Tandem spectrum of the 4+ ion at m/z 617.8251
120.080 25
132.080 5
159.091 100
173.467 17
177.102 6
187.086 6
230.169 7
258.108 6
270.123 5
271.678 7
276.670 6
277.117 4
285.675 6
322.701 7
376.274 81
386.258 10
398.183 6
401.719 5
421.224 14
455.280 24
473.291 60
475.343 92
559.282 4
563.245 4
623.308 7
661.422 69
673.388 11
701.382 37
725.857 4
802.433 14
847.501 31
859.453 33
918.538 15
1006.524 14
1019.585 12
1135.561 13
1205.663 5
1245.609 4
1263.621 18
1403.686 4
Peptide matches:
- (tmt)-GVSPMTGFEQWTAWWVK(tmt) (very strong)
PTMs: a TMT 6/10/11-plex tag on the N-terminus and a TMT 6/10/11-plex tag on K17
Precursor mass error: -2.1 ppm
Bonds covered: 14 of 16
Protein: Uncharacterized protein (CTHT_0064040, G0SEK2)
Position in protein: 170-186
Peak labels: {"y(1)": 376.274, "y(2)": 475.343, "y(3)": 661.422, "y(4)": 847.501, "y(5)": 918.538, "y(6)": 1019.585, "y(7)": 1205.663, "b(2)": 386.258, "b(3)": 473.291, "b(5)": 701.382, "b(6)": 802.433, "b(7)": 859.453, "b(8)": 1006.524, "b(9)": 1135.561, "b(10)": 1263.621, "y(3)-17^2": 322.701, "b(3)-18": 455.280, "b(10)-18": 1245.609, "a(5)": 673.388, "int EQ": 258.108, "int FE": 277.117, "imm. F": 120.080, "imm. W": 159.091, "tag ion": 230.169}

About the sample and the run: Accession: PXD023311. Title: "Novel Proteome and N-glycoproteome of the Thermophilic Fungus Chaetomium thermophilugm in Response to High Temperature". Sample from Thermochaetoides thermophila. Recorded for this sample: strain: CGMCC 3.17990; material: mycelium; medium: CCM medium; time: 3 days growth; temperature: 30, 50 and 55 °C mixed in one TMT set; fraction: 10. The enzyme used for digestion was trypsin. MS instrument: Q Exactive Plus | fragmentation: HCD.